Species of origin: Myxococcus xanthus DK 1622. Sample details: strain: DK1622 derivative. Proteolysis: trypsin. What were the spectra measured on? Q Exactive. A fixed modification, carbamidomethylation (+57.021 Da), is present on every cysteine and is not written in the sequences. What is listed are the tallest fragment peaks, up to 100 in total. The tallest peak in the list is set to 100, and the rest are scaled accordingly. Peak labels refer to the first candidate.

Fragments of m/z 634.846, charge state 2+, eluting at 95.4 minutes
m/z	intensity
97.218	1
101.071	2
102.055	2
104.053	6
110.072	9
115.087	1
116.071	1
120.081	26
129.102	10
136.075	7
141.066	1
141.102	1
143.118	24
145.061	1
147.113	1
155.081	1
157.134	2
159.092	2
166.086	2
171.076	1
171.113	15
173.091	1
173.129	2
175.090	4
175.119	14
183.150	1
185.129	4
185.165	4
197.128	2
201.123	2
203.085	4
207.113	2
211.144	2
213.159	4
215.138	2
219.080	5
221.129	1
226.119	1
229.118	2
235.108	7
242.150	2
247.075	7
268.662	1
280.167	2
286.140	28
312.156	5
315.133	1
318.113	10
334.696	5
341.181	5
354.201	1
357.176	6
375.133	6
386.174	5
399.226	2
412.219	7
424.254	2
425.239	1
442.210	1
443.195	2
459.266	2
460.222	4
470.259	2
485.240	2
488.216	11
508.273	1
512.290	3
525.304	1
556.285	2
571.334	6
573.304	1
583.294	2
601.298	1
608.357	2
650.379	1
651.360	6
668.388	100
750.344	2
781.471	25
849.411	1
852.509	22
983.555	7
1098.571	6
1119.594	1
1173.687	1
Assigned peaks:
ion	m/z
imm(M)	104.053
a2	143.118
internal AL-CO	157.134
imm(W)	159.092
b2	171.113
internal MA-CO	175.090
y1	175.119
internal LP-CO	183.150
internal AL	185.129
internal LD-CO	201.123
internal MA	203.085
internal LP	211.144
internal DM-CO	219.080
internal LD	229.118
internal DM	247.075
b3	286.140
internal DMA	318.113
y5 2+	334.696
a5	460.222
b5	488.216
y4	571.334
a6	573.304
b6-H2O	583.294
b6	601.298
y5-NH3	651.360
y5	668.388
y6	781.471
y7	852.509
y8	983.555
y9	1098.571
Top candidate: GLDMALPPLWR - firm, 99%
Modifications: none; Elemental formula: C59H93N15O14S; Backbone bonds with an ion: 7 of 10; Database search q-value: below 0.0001; Protein match: DUF924 domain-containing protein (MXAN_0640, Q1DEL5); Residues: 95-105; Observed mass: 1267.677 Da; Residues the ladder does not order: G1-L2, P8-W10